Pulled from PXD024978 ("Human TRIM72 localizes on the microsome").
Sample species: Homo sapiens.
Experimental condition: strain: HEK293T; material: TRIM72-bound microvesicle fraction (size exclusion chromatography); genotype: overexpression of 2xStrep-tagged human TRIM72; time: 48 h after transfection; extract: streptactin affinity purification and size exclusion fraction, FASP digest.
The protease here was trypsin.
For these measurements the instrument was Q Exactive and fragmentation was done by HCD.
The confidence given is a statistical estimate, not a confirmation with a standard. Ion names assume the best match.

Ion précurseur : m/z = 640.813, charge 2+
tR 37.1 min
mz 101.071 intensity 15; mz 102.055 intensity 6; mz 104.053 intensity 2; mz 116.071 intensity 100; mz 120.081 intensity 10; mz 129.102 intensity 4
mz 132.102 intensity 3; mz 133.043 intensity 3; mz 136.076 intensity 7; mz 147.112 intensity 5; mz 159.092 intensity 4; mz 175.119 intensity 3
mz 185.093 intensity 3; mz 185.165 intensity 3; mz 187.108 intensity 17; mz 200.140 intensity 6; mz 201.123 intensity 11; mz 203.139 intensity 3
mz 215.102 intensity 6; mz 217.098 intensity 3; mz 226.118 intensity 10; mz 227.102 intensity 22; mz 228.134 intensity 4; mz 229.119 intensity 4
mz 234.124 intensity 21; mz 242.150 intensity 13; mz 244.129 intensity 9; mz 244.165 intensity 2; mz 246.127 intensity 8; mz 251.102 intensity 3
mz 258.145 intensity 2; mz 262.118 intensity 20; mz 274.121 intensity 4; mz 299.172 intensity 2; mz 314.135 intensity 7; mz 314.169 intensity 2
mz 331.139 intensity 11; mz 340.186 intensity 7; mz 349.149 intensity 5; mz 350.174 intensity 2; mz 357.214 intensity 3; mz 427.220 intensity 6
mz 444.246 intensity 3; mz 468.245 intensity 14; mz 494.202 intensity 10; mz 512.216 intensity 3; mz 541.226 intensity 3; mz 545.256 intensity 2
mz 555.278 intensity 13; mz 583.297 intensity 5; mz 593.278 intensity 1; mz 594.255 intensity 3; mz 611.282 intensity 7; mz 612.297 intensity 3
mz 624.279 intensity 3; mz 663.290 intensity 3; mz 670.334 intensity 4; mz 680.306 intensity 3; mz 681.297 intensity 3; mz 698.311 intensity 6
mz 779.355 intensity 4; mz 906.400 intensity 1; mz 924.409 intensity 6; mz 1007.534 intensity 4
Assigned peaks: y1+ +P at 116.071, y2+ +Q at 244.129, y3+ +L at 357.214, y6+ +SPE at 670.334, b2+ +NF at 262.118, b3+ +S at 349.149, b4+ +Y at 512.216, b5+ +V at 611.282, b6+ +S at 698.311, b8+ +PE at 924.409, y2-H2O+ at 226.118, y2-NH3+ at 227.102, y3-NH3+ at 340.186, y4-H2O+ at 468.245, b3-H2O+ at 331.139, b4-H2O+ at 494.202, b5-H2O+ at 593.278, b5-NH3+ at 594.255, b6-H2O+ at 680.306, b6-NH3+ at 681.297, b8-H2O+ at 906.400, a2+ at 234.124, internal SP at 185.093, internal VS at 187.108, internal LQ at 242.150, internal SY at 251.102, internal SPE at 314.135, internal SPEL at 427.220, immonium Q at 101.071, immonium E at 102.055, immonium F at 120.081, immonium Y at 136.076
Leading candidate: NFSYVSPELQP
Assignment confidence: almost certain
Not ruled out: none
PTMs: none
Formula: C59H85N13O19
Explained intensity: 73%
Bond coverage: 8 of 10
Protein: Protein kinase C eta type (PRKCH, P24723)
Species: Homo sapiens